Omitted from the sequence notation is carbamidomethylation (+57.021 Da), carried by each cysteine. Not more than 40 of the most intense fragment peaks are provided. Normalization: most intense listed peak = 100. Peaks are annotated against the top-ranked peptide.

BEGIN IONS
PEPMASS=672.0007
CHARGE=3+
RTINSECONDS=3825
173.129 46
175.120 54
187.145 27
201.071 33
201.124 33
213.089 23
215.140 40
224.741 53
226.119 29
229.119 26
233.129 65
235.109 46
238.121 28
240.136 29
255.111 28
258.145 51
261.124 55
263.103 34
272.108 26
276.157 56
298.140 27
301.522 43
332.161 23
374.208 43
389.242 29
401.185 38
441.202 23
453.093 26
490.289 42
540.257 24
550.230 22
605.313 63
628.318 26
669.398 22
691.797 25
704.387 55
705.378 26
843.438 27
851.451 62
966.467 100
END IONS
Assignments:
ion	m/z
y(2) +EK	276.16
y(3) +I	389.24
y(4) +T	490.29
y(5) +D	605.31
y(6) +V	704.39
y(7) +F	851.45
y(8) +D	966.47
y(18) 3+	628.32
b(5)	550.23
y(2)-H2O	258.15
b(2)-H2O	201.07
b(3)-H2O	272.11
APY internal	332.16
PYL internal	374.21
Peptide matches:
#1 MSAPYLGGASIDFVDTIEK, probability 90%
PTMs: none; Molecular formula: C90H140N20O30S; Bonds covered: 9 of 18; Precursor neutral mass: 2012.980 Da; Order not fixed by the main ion series: S2-Y5, L6-I11, E18-K19

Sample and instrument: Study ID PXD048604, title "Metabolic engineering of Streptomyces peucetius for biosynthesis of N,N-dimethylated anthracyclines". This one is from Streptomyces peucetius subsp. caesius. The protease here was trypsin. Mass spectrometer: Q Exactive HF. Fragmentation method: HCD.